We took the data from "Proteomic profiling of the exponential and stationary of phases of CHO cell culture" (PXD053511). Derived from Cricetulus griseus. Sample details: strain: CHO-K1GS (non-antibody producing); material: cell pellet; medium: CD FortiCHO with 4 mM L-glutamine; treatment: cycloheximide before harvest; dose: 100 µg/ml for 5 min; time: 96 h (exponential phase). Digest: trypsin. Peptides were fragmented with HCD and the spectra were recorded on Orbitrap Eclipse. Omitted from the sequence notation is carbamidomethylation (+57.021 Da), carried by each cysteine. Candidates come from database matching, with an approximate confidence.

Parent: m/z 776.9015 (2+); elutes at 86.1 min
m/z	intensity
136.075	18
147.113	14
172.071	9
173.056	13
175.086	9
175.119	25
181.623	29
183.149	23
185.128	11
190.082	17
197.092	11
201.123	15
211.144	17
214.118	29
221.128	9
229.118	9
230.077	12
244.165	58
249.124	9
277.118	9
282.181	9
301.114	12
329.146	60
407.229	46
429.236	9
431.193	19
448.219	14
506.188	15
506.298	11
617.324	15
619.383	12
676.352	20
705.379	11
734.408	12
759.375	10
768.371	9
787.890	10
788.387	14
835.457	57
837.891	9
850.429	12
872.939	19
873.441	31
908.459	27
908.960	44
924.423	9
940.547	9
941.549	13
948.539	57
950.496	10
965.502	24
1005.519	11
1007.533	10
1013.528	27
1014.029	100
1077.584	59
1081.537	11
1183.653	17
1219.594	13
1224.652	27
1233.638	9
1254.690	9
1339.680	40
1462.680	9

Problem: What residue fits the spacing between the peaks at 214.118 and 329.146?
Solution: Peak-to-peak difference 115.028; matches aspartate (D), residue mass 115.027.

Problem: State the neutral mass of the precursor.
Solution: 1551.788 Da, i.e. (m/z − 1.00728) × 2.

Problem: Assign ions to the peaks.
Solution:
  329.146 b3+
  1077.584 y9+
  244.165 y2+
  835.457 y7+
  948.539 y8+
  407.229 y3+
  1339.680 y11+
  214.118 b2+
  1224.652 y10+
  136.075 Y immonium
  506.188 NDFE internal
  147.113 y1+
  734.408 y6+
  619.383 y5+
  506.298 y4+
  197.092 b2-NH3+
  429.236 TDIV internal

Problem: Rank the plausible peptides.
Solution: VNDFEITDIVYPK (99%)